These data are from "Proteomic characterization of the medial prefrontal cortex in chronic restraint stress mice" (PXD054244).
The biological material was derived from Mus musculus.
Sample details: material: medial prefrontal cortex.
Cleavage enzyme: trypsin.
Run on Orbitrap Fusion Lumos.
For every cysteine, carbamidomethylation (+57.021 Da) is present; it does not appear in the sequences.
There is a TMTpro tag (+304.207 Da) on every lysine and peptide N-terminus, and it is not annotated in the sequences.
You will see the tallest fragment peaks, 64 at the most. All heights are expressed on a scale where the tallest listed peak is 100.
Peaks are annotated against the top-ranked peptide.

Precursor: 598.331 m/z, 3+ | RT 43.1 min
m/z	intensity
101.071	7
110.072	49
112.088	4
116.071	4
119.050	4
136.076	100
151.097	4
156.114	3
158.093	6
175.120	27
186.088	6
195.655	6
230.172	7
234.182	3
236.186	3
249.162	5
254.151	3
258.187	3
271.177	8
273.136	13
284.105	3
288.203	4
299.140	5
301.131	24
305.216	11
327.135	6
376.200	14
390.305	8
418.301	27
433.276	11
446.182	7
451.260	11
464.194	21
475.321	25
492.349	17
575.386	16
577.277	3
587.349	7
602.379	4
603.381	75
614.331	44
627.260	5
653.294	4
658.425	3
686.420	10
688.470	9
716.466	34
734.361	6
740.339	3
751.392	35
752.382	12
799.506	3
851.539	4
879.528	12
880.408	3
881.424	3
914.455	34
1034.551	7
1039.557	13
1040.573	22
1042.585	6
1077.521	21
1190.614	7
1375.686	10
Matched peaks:
- 175.12: y1+ +R
- 288.20: y2+ +L
- 614.33: y4+ +YY
- 751.39: y5+ +H
- 376.20: y5++
- 914.46: y6+ +Y
- 1077.52: y7+ +Y
- 1190.61: y8+ +L
- 1375.69: y10+ +GQ
- 418.30: b1+ +I
- 475.32: b2+ +G
- 603.38: b3+ +Q
- 716.47: b4+ +L
- 879.53: b5+ +Y
- 1042.59: b6+ +Y
- 158.09: y1-NH3+
- 271.18: y2-NH3+
- 734.36: y5-NH3+
- 390.31: a1+
- 575.39: a3+
- 688.47: a4+
- 851.54: a5+
- 186.09: internal GQ
- 273.14: internal YH-CO
- 299.14: internal YY-CO
- 301.13: internal YH
- 327.14: internal YY
- 464.19: internal YYH
- 577.28: internal LYYH
- 627.26: internal YYHY
- 101.07: Q immonium
- 110.07: H immonium
- 112.09: R-NH3 immonium
- 136.08: Y immonium
- 305.22: cleaved tag
Peptide: IGQLYYHYYLR - 99%
Modified residues: only the fixed ones; Molecular formula: C81[13C]7H126N18[15N]2O20; Intensity explained: 79%; Bonds covered: 9 of 10; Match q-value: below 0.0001; Residues whose order the peaks leave open: none